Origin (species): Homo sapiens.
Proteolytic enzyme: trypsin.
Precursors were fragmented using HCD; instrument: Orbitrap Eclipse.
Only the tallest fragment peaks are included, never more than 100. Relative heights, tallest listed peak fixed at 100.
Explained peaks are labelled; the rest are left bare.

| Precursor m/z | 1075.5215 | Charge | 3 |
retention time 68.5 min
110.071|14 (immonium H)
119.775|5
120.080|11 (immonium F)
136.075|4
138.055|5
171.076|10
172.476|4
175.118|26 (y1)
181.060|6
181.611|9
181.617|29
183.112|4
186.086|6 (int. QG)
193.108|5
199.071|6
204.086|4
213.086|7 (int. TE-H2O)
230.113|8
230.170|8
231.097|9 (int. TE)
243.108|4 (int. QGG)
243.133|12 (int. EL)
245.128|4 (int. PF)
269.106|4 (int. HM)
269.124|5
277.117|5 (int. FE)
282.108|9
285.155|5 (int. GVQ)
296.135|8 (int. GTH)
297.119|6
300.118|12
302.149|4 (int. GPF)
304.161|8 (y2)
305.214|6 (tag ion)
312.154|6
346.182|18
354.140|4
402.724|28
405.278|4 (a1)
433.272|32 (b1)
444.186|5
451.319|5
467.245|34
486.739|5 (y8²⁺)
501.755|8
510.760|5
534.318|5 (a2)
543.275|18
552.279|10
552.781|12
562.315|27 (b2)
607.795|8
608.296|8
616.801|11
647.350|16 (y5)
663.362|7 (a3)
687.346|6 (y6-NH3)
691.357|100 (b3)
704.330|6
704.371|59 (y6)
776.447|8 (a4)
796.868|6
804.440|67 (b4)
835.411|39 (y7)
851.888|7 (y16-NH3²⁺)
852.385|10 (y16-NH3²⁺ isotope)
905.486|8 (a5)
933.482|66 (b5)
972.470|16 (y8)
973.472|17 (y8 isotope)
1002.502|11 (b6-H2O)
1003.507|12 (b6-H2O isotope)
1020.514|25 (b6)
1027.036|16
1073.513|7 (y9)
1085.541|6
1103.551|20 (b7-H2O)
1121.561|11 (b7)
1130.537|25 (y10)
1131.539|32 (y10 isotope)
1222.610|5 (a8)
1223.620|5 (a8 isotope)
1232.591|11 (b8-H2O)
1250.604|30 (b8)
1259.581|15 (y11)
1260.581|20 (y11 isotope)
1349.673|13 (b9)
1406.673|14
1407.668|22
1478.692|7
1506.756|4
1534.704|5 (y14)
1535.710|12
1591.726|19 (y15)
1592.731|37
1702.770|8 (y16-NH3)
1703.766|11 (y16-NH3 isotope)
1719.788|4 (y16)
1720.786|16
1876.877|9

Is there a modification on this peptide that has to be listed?
Yes, a TMTpro tag on the N-terminus.

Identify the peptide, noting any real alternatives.
1. (tmtpro)-QEELESTEVGVQGGAFEGTHMGPFVER [0.99]

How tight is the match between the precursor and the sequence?
The error is +0.3 ppm, given a calculated m/z of 1075.5212.

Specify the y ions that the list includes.
y1, y2, y5, y6, y7, y8, y9, y10, y11, y14, y15 and y16.

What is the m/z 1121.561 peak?
That's b7 at m/z 1121.561, in other words the first 7 residues (QEELEST), charge 1+.

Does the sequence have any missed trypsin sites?
There are none.